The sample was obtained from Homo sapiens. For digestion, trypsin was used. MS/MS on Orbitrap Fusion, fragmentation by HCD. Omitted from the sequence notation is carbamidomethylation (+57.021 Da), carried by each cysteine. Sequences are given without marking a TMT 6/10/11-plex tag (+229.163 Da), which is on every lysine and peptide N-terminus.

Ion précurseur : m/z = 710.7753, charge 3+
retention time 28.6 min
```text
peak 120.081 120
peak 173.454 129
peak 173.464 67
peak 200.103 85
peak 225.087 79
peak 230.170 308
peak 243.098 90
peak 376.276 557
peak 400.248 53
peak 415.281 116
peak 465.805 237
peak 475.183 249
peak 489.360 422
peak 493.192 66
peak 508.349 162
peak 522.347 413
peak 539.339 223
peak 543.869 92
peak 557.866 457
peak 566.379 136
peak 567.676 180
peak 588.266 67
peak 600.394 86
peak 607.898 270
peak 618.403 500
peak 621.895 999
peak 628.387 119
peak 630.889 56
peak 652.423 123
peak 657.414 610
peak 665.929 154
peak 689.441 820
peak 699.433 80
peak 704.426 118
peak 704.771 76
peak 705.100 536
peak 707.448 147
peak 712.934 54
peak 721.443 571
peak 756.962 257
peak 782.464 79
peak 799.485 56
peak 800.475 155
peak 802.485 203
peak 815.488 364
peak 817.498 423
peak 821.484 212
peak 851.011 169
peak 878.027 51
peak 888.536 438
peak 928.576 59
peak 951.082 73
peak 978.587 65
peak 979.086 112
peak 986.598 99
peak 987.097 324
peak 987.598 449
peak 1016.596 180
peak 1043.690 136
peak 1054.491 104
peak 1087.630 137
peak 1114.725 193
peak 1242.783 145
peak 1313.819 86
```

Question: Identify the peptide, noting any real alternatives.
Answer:
  LKETLAQAQAELK | 0.99

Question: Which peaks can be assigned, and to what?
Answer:
  200.103 int AQ
  230.170 cleaved tag
  376.276 y1
  400.248 y5-18^2+
  415.281 b3^2+
  465.805 b4^2+
  489.360 y2
  522.347 b5^2+
  557.866 b6^2+
  600.394 y3-18
  618.403 y3
  621.895 b7^2+
  657.414 b8^2+
  689.441 y4
  704.771 prec-18^3+
  705.100 prec-17^3+
  712.934 b9-17^2+
  721.443 b9^2+
  756.962 b10^2+
  799.485 y5-18
  800.475 y5-17
  817.498 y5
  821.484 b11^2+
  878.027 b12^2+
  888.536 y6
  1016.596 y7
  1043.690 b5
  1087.630 y8
  1114.725 b6
  1242.783 b7
  1313.819 b8

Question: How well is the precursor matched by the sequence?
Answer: m/z (calc) = 710.7749; error = +0.6 ppm.

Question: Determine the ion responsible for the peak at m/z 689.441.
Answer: m/z 689.441, ion y4, the last 4 residues (AELK), charge 1+.